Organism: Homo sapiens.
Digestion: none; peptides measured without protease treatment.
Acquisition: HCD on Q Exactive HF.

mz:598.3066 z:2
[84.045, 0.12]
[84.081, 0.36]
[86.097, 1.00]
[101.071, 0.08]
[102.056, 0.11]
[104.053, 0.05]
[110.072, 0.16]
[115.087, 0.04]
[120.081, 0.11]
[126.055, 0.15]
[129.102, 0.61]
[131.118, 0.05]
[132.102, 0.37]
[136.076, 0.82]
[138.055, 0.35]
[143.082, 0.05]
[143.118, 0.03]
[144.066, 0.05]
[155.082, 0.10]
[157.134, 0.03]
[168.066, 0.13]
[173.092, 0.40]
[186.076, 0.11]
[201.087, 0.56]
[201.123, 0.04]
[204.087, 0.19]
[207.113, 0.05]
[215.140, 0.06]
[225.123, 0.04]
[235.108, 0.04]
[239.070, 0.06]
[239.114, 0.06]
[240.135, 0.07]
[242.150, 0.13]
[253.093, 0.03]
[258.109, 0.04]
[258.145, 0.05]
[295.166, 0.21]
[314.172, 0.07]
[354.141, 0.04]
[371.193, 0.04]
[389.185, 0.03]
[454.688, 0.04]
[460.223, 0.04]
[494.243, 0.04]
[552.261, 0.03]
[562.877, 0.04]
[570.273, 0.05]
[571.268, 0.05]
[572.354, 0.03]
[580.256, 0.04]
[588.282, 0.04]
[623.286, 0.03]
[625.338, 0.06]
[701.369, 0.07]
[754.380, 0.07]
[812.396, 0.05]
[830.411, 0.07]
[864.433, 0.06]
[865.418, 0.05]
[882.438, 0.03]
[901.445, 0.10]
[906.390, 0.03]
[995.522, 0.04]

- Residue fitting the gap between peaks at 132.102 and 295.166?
  That is a gap of 163.064, so it matches tyrosine (Y) (residue mass 163.063).

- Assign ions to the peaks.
  * 132.102 = y1 +L
* 295.166 = y2 +Y
* 625.338 = y5 +KMA
* 754.380 = y6 +E
* 882.438 = y7 +Q
* 995.522 = y8 +L
* 201.087 = b2 +AE
* 314.172 = b3 +L
* 571.268 = b5 +QE
* 830.411 = b7 +KM
* 901.445 = b8 +A
* 864.433 = y7-H2O
* 865.418 = y7-NH3
* 812.396 = b7-H2O
* 173.092 = a2
* 207.113 = int. AY-CO
* 235.108 = int. AY
* 240.135 = int. EK-H2O
* 242.150 = int. LQ
* 258.109 = int. QE
* 258.145 = int. EK
* 371.193 = int. ELQ
* 389.185 = int. EKM
* 460.223 = int. EKMA
* 494.243 = int. KMAY
* 84.045 = imm(E-H2O)
* 84.081 = imm(K-NH3)
* 86.097 = imm(L/I)
* 101.071 = imm(Q)
* 102.056 = imm(E)
* 104.053 = imm(M)
* 136.076 = imm(Y)

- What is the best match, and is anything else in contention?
  AELQEKMAYL (prob. 99%)

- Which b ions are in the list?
  b2, b3, b5, b7 and b8.

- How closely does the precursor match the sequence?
  Error +2.7 ppm vs. calculated m/z 598.3050.

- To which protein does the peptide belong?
  ATP-dependent DNA helicase DDX11 (DDX11, Q96FC9), residues 806 to 815 (not unique: other genes encoding it, 2).